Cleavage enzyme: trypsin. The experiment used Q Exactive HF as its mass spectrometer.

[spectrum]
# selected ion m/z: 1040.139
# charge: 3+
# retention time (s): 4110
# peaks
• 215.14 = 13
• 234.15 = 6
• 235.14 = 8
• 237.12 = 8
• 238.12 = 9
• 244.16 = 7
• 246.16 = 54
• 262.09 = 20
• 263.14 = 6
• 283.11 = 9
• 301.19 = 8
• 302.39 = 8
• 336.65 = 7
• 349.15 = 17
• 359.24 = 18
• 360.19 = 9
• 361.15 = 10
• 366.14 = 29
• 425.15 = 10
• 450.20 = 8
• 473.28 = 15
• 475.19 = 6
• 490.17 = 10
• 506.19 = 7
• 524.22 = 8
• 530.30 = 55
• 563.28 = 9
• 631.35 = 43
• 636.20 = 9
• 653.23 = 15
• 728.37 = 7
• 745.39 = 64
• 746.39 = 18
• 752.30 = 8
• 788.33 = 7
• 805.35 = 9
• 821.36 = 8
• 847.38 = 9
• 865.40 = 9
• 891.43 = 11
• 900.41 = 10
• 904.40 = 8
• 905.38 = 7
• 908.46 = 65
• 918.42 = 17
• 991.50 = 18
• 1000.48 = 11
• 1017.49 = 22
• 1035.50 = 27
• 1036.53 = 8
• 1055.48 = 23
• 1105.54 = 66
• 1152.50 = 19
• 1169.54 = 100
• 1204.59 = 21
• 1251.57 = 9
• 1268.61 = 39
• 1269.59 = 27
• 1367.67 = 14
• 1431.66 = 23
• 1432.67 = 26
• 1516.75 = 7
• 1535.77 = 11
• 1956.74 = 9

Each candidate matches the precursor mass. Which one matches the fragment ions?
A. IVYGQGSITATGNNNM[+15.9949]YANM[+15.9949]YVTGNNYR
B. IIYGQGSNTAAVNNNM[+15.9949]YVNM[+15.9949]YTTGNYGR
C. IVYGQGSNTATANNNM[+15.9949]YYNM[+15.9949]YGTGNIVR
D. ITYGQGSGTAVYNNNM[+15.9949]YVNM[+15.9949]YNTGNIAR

(D)
Matched b and y fragment ions: 0 for A, 0 for B, 1 for C and 15 for D.

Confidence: 99%
Annotated peaks:
215.14	b(2)
246.16	y(2)
262.09	internal NM[+15.9949]
349.15	internal YGQ
359.24	y(3)
360.19	b(3)-H2O
361.15	internal VNM[+15.9949]
425.15	internal NM[+15.9949]Y
450.20	internal TYGQ
473.28	y(4)
490.17	internal NNNM[+15.9949]
506.19	internal YNNN
524.22	internal NM[+15.9949]YV
530.30	y(5)
563.28	b(5)
631.35	y(6)
728.37	y(7)-NH3
745.39	y(7)
847.38	b(9)-H2O
865.40	b(9)
891.43	y(8)-NH3
908.46	y(8)
918.42	b(10)-H2O
991.50	y(9)-CH4SO
1017.49	b(11)-H2O
1035.50	b(11)
1055.48	y(9)
1105.54	y(10)-CH4SO
1152.50	y(10)-NH3
1169.54	y(10)
1251.57	y(11)-NH3
1268.61	y(11)
1367.67	y(12)-CH4SO
1431.66	y(12)
1432.67	y(12) isotope